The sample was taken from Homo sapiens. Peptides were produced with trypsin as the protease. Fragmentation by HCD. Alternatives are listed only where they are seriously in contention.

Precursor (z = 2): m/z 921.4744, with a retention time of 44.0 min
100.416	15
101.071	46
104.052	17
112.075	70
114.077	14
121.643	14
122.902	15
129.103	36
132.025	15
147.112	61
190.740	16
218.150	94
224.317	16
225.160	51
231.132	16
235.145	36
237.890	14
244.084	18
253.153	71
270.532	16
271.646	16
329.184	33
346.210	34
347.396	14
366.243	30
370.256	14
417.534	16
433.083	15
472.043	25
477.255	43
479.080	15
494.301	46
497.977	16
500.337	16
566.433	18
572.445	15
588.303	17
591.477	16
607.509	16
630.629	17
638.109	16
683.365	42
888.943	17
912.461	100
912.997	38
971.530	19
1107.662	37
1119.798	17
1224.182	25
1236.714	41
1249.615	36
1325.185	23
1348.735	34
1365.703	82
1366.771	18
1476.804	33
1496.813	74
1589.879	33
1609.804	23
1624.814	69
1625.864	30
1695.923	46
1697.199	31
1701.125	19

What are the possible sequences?
* [Acetyl]-PLLQVTRQEEEMQAK (confidence 99%)

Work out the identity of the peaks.
101.07,imm. Q
104.05,imm. M
112.08,a1
129.10,y1-H2O
147.11,y1
218.15,y2
225.16,a2
235.15,b2-H2O
253.15,b2
329.18,y3-NH3
346.21,y3
366.24,b3
477.26,y4
494.30,b4
683.37,b11++
912.46,precursor-H2O++
1249.62,y10
1365.70,b11
1624.81,b13

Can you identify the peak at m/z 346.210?
The ion observed at m/z 346.210 is y3. It represents the last 3 residues (QAK), charge 1+.

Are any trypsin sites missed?
Missed after R7; count 1.

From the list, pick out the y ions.
y1, y2, y3, y4 and y10.